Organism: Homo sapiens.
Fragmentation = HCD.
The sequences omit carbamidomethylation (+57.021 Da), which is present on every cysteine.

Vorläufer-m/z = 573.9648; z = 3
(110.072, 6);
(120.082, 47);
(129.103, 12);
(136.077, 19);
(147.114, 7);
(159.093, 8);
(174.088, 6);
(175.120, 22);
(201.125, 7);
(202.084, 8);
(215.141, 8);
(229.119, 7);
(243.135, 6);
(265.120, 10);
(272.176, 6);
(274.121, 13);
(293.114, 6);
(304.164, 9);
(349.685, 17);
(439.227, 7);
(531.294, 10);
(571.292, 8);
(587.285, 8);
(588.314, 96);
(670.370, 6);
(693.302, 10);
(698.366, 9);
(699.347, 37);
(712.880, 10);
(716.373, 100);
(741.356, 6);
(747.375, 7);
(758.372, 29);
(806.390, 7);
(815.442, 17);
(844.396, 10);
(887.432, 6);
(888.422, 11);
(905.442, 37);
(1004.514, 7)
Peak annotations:
mz,ion
175.120,y1 +R
304.164,y2 +E
531.294,y4 +NL
588.314,y5 +G
716.373,y6 +Q
815.442,y7 +V
202.084,b2 +NS
758.372,b7
905.442,b8 +F
1004.514,b9 +V
571.292,y5-NH3
698.366,y6-H2O
699.347,y6-NH3
349.685,y6-H2O(2+)
887.432,b8-H2O
888.422,b8-NH3
174.088,a2
215.141,int LE-CO
243.135,int LE
120.082,Imm-F
Proposed peptide: NSGKLEEFVQGNLER
Reliability: 0.99
Mods: none
Mass error: +8.0 ppm
Share of listed intensity explained: 74%
Protein's organism: Homo sapiens